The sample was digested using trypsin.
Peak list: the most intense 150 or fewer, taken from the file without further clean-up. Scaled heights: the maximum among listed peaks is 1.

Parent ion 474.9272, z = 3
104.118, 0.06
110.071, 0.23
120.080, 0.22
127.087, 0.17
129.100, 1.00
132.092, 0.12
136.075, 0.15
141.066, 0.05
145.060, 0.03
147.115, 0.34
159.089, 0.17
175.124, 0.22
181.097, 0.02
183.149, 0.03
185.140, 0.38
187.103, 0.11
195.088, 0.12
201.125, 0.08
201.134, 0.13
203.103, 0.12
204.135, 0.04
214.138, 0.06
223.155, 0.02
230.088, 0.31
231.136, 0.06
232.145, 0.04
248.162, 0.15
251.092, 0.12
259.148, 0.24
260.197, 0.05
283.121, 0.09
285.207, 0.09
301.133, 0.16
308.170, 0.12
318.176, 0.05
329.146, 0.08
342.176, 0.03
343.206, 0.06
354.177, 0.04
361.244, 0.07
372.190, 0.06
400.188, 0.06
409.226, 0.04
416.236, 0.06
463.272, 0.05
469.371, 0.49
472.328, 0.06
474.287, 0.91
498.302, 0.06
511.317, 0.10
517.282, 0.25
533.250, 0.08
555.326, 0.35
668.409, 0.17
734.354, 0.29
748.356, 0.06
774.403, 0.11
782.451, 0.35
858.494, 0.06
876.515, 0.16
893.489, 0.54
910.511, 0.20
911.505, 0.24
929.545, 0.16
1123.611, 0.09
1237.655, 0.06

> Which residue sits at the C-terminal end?
It is lysine (K).

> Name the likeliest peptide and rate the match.
IADGGVQNIGHITK
Confidence in the match: 0.99

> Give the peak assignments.
110.071  immonium H
147.115  y1
231.136  y2-NH3
248.162  y2
308.170  int. IGH
329.146  int. DGGV
342.176  int. VQN
361.244  y3
498.302  y4
555.326  y5
668.409  y6
782.451  y7
893.489  y8-NH3
910.511  y8
1123.611  y11

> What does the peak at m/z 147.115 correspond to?
mz=147.115; ion=y1; description=the last residue (K), charge 1+

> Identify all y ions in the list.
y1, y2, y3, y4, y5, y6, y7, y8 and y11.

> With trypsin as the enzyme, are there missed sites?
It has none.

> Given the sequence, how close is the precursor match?
The calculated m/z equals 474.9282; accordingly, the error equals -2.0 ppm.